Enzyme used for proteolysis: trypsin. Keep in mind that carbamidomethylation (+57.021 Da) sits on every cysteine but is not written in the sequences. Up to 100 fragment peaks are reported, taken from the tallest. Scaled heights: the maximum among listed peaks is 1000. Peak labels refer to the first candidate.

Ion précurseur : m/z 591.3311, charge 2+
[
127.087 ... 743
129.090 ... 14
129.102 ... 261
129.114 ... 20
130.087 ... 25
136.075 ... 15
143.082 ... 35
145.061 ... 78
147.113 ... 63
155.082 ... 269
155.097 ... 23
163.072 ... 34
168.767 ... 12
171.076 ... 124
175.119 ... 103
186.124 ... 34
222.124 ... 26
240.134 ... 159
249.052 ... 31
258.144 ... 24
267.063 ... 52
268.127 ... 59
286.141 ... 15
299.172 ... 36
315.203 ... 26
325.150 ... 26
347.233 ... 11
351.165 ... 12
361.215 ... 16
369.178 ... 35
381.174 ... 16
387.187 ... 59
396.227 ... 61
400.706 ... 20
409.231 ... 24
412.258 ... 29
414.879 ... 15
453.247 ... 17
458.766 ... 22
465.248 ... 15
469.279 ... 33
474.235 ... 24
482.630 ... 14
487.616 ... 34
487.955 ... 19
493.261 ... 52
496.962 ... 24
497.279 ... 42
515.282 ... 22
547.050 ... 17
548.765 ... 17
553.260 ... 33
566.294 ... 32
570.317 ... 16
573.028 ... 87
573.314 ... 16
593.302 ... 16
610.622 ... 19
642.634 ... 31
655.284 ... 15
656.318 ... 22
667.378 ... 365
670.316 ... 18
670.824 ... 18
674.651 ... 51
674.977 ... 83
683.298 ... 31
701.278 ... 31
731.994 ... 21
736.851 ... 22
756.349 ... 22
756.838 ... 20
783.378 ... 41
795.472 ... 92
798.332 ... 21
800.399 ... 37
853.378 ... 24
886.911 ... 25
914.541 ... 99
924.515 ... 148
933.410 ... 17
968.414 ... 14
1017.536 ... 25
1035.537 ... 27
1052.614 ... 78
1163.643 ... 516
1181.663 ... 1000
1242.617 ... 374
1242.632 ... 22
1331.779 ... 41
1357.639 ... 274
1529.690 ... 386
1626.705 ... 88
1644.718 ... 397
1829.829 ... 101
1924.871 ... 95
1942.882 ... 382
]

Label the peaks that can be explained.
147.113 -> y1+ | 315.203 -> y3+ | 412.258 -> y4+ | 469.279 -> y5+ | 570.317 -> y6+ | 667.378 -> y7+ | 795.472 -> y8+ | 924.515 -> y9+ | 1052.614 -> y10+ | 258.144 -> b2+ | 387.187 -> b3+ | 515.282 -> b4+ | 1035.537 -> b10+ | 129.102 -> y1-H2O+ | 130.087 -> y1-NH3+ | 240.134 -> b2-H2O+ | 369.178 -> b3-H2O+ | 1017.536 -> b10-H2O+

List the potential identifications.
EKEKPTGPPAK
Confidence: 0.99

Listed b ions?
b2, b3, b4 and b10.

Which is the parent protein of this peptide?
Allograft inflammatory factor 1 (AIF1, P55008), residues 130 to 140.

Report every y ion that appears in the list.
y1, y3, y4, y5, y6, y7, y8, y9 and y10.